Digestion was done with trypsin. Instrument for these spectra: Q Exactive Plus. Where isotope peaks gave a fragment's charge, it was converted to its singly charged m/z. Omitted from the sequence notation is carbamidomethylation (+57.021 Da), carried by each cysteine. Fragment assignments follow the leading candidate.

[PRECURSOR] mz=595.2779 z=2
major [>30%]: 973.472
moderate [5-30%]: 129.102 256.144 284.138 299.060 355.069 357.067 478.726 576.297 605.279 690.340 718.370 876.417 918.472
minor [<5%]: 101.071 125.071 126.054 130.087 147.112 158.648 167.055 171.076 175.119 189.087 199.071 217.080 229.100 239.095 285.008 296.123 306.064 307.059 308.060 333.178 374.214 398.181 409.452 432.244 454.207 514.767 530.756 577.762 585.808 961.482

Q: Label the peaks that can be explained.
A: 129.102 [y1-18]; 130.087 [y1-17]; 147.112 [y1]; 189.087 [a2]; 199.071 [b2-18]; 217.080 [b2]; 256.144 [int(PW-28)]; 284.138 [int(PW)]; 296.123 [b3-18]; 333.178 [y3]; 398.181 [int(PWN)]; 432.244 [y4]; 478.726 [y9-17^2]; 530.756 [y10^2]; 576.297 [y6]; 690.340 [y7]; 876.417 [y8]; 973.472 [y9]

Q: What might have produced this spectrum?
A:
#1 ESPWNGSVGEK (confidence 0.99)